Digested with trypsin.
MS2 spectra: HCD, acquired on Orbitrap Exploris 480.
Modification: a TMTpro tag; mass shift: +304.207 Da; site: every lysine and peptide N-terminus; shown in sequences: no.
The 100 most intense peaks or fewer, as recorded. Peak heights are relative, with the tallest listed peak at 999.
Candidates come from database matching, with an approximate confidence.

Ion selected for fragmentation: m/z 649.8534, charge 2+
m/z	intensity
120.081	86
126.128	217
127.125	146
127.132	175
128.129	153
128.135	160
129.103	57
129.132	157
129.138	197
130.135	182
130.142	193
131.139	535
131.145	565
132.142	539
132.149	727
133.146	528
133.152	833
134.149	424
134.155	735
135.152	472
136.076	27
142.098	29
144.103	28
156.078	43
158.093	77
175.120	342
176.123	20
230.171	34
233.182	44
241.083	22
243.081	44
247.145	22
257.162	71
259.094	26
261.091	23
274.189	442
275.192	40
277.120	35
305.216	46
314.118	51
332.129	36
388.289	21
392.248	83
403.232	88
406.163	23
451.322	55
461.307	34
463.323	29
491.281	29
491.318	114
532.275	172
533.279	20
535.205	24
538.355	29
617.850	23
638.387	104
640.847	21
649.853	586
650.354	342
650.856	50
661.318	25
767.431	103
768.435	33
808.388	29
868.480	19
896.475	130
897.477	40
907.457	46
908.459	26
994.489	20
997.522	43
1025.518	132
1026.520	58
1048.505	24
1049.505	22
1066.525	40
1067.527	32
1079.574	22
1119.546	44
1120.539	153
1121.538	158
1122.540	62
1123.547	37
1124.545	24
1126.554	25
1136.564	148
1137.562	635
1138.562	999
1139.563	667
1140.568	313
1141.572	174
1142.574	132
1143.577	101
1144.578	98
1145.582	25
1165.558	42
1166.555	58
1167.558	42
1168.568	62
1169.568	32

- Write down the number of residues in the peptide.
  The peptide is 8 residues long.

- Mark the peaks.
  120.081 immonium F; 126.128 reporter ion; 127.125 reporter ion; 127.132 reporter ion; 128.129 reporter ion; 128.135 reporter ion; 129.132 reporter ion; 129.138 reporter ion; 130.135 reporter ion; 130.142 reporter ion; 131.139 reporter ion; 131.145 reporter ion; 132.142 reporter ion; 132.149 reporter ion; 133.146 reporter ion; 133.152 reporter ion; 134.149 reporter ion; 134.155 reporter ion; 135.152 reporter ion; 158.093 y1-NH3+; 175.120 y1+; 176.123 y1+ 13C; 257.162 y2-NH3+; 274.189 y2+; 275.192 y2+ 13C; 305.216 cleaved tag; 392.248 b1+; 403.232 y3+; 406.163 internal FEE; 463.323 a2+; 491.318 b2+; 532.275 y4+; 533.279 y4+ 13C; 535.205 internal FEEE; 638.387 b3+; 640.847 precursor-H2O++; 649.853 precursor++; 650.354 precursor++ 13C; 650.856 precursor++ 13C2; 661.318 y5+; 767.431 b4+; 768.435 b4+ 13C; 808.388 y6+; 868.480 a5+; 896.475 b5+; 897.477 b5+ 13C; 907.457 y7+; 908.459 y7+ 13C; 997.522 a6+; 1025.518 b6+; 1026.520 b6+ 13C

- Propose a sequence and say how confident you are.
  SVFEEEVR
How sure: 99%
Competing matches: none close

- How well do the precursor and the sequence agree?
  +6.4 ppm, based on a calculated m/z of 649.8492.

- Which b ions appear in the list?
  b1, b2, b3, b4, b5 and b6.